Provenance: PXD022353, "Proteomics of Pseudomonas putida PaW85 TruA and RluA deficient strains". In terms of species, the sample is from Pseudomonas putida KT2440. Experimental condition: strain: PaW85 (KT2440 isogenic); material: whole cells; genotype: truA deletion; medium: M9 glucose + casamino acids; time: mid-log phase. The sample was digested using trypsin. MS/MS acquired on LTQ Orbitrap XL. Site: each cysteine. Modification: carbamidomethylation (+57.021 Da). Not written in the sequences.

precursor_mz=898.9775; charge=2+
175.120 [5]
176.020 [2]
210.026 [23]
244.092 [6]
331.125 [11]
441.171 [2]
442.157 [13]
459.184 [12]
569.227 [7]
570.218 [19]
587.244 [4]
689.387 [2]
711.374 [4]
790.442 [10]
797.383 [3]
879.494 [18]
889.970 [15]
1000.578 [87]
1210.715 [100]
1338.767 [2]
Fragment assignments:
mz,ion
175.120,y1 +R
689.387,y6
790.442,y7 +T
1000.578,y9 +PI
1210.715,y11 +PI
1338.767,y12 +Q
331.125,b3 +QSD
459.184,b4 +Q
587.244,b5 +Q
797.383,b7 +PI
441.171,b4-H2O
442.157,b4-NH3
569.227,b5-H2O
570.218,b5-NH3
889.970,precursor-H2O(2+)
244.092,int. DQ
Peptide matches:
- QSDQQPIPITSSLQVR (90%)
Share of listed intensity explained: 86%
Cleavages seen: 7 of 15
Stretches of unproven order: Q1-D3, P6-I7, P8-I9, S11-V15